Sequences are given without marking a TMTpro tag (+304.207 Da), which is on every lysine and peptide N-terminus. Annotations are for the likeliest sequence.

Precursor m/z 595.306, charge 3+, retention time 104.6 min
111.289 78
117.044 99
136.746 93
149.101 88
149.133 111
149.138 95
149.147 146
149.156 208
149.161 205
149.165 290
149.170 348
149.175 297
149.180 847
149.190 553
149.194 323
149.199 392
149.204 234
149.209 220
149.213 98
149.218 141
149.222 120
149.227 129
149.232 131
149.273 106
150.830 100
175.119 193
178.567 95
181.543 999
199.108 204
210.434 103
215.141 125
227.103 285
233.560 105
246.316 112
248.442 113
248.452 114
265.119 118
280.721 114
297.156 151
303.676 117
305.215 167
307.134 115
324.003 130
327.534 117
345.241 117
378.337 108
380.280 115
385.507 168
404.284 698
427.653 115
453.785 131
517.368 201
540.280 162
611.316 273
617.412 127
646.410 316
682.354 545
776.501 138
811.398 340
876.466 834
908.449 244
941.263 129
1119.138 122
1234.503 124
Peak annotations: 876.466 = b5, 404.284 = b1, 682.354 = y6, 811.398 = y7, 646.410 = b3, 611.316 = y5, 908.449 = y8, 517.368 = b2, 175.119 = y1, 305.215 = whole tag, 540.280 = y4, 297.156 = y5-H2O++
Proposed sequence: VLEDDPEAAYTTR
Match confidence: very strong, 99%
Elemental formula: C71[13C]7H123N17[15N]2O28
Explained intensity: 30%
Backbone bonds with an ion: 9 of 12

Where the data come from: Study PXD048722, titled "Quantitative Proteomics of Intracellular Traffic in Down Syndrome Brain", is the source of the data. Species: Mus musculus. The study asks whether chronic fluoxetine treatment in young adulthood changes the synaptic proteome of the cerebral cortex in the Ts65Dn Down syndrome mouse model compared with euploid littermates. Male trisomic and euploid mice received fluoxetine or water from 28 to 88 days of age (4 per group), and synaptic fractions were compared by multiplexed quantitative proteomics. Recorded for this sample: strain: Ts65Dn x B6C3F1 offspring; material: cerebral cortex synaptic fraction; extract: Triton-insoluble synaptic fraction. The digest was prepared with trypsin. MS instrument: Orbitrap Fusion.